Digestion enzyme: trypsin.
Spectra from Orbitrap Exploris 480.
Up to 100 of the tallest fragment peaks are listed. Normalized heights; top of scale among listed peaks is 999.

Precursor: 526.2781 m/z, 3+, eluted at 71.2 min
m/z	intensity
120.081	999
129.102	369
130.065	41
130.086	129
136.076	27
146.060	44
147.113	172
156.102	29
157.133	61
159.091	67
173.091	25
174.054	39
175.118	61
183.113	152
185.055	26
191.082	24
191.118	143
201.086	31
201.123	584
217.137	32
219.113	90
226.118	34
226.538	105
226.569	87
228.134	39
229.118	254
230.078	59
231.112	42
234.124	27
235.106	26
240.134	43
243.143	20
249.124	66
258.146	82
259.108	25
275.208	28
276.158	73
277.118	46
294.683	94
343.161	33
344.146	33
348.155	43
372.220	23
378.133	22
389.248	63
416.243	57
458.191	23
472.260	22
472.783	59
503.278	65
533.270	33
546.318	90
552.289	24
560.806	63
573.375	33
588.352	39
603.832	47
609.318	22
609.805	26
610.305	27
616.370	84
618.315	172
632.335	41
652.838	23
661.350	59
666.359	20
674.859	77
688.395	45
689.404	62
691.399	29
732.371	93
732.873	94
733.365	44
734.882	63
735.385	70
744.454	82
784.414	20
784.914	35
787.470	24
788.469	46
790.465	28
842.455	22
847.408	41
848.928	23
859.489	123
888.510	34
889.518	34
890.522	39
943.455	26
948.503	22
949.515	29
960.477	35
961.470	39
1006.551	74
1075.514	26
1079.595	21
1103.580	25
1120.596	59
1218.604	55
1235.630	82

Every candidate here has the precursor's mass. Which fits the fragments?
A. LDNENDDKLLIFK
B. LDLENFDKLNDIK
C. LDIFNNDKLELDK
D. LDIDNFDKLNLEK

D

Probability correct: 0.99
Fragment annotation: 147.113: y1+ | 276.158: y2+ | 503.278: y4+ | 616.370: y5+ | 744.454: y6+ | 859.489: y7+ | 1006.551: y8+ | 1120.596: y9+ | 560.806: y9++ | 1235.630: y10+ | 618.315: y10++ | 674.859: y11++ | 732.371: y12++ | 229.118: b2+ | 961.470: b8+ | 129.102: y1-H2O+ | 130.086: y1-NH3+ | 258.146: y2-H2O+ | 372.220: y3-NH3+ | 243.143: y4-H2O++ | 842.455: y7-NH3+ | 1103.580: y9-NH3+ | 552.289: y9-NH3++ | 1218.604: y10-NH3+ | 609.318: y10-H2O++ | 609.805: y10-NH3++ | 943.455: b8-H2O+ | 201.123: a2+ | 228.134: internal-LN | 230.078: internal-DN | 343.161: internal-IDN | 344.146: internal-DID | 458.191: internal-DIDN | 120.081: Imm-F | 610.305: y10-NH3++ 13C | 732.873: y12++ 13C